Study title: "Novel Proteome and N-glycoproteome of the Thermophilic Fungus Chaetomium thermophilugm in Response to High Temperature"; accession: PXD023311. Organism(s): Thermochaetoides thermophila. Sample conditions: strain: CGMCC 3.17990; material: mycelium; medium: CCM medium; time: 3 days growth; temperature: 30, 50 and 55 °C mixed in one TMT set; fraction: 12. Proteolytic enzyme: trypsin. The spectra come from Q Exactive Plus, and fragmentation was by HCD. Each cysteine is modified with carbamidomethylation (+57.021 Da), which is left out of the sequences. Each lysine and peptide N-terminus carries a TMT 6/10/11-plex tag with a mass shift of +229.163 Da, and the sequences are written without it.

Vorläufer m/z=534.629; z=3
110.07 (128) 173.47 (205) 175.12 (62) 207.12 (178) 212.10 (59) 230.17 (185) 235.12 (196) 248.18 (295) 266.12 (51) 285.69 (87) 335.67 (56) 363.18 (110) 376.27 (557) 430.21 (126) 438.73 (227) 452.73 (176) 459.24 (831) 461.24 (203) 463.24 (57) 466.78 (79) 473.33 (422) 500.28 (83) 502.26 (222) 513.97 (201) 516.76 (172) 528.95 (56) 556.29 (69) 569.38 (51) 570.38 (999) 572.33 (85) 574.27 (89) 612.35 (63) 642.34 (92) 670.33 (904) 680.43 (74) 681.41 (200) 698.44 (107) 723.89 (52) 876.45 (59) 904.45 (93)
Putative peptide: NDPNPHQPPK [99%]
Modified residues: only the fixed ones
Matched intensity: 76%
Cleavages seen: 7 of 9
Source protein: PH domain-containing protein (CTHT_0011800, G0S0Z6)
Species: Chaetomium thermophilum
Measured neutral mass: 1600.865 Da
Residues the ladder does not order: N1-D2, P5-H6
What each peak is: {"immonium H": 110.07, "int(PH-CO)": 207.12, "int(PN)": 212.10, "cleaved tag": 230.17, "int(PH)": 235.12, "int(HQ)": 266.12, "y3++": 285.69, "int(PHQ)": 363.18, "y1+": 376.27, "b6++": 452.73, "b2+": 459.24, "y6++": 466.78, "y2+": 473.33, "b7++": 516.76, "prec-NH3+++": 528.95, "b3+": 556.29, "y3+": 570.38, "y8++": 572.33, "int(PNPHQ)": 574.27, "a4+": 642.34, "b4+": 670.33, "y4-H2O+": 680.43, "y4-NH3+": 681.41, "y4+": 698.44, "a6+": 876.45, "b6+": 904.45}